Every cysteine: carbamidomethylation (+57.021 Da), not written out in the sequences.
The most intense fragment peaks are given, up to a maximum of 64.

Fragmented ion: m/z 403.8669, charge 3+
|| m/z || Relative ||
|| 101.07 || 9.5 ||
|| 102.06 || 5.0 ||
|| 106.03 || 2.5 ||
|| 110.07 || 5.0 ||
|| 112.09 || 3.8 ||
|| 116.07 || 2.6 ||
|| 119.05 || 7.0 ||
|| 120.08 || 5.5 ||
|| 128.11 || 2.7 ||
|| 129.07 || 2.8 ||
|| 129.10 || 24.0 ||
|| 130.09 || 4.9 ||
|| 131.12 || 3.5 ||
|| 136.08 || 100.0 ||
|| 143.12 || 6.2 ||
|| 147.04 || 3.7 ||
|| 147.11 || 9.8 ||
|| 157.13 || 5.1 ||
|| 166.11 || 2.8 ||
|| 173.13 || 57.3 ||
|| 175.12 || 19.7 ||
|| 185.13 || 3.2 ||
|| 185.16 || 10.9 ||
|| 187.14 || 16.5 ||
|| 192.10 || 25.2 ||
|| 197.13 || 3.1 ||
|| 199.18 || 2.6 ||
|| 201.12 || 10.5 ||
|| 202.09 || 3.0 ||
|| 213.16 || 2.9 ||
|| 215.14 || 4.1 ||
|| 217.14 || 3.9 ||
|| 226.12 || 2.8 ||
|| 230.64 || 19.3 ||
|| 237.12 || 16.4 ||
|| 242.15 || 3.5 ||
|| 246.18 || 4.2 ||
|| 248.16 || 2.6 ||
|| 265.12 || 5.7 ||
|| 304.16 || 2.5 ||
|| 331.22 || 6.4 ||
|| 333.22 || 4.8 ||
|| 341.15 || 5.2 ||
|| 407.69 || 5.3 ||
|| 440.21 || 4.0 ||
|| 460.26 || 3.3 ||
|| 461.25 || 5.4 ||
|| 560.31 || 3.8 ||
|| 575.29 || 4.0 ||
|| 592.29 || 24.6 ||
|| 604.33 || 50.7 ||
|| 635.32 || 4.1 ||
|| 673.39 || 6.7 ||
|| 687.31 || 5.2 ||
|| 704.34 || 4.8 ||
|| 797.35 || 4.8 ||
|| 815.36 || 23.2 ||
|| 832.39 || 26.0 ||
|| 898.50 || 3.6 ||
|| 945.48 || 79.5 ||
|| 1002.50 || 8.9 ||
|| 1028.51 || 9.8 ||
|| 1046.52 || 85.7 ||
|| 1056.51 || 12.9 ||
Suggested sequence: YTIQEDERR
Estimated probability: 99%
Mods: none; Elemental formula: C50H80N16O19; Calculated mass: 1208.5786 Da; Explained intensity: 56%; Bonds covered: 8 of 8; Order taken from the database: none
Peaks accounted for: 101.07 = Q immonium | 102.06 = E immonium | 112.09 = R-NH3 immonium | 136.08 = Y immonium | 166.11 = y2(2+) | 175.12 = y1 | 187.14 = int(TI-CO) | 197.13 = int(TI-H2O) | 215.14 = int(TI) | 230.64 = y3(2+) | 237.12 = a2 | 242.15 = int(IQ) | 265.12 = b2 | 331.22 = y2 | 407.69 = y6-H2O(2+) | 460.26 = y3 | 575.29 = y4 | 687.31 = y5-NH3 | 704.34 = y5 | 815.36 = y6-NH3 | 832.39 = y6 | 945.48 = y7 | 1028.51 = y8-H2O | 1046.52 = y8

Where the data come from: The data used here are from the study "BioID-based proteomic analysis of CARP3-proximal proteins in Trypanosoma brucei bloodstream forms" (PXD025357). Material from Trypanosoma brucei was analysed. Sample conditions: material: cells; time: bloodstream form. The peptides come from proteins digested with trypsin. Instrument of acquisition: Q Exactive. Peaks come from MaxQuant's processed lists, in which most multiply charged fragments are given as 1+.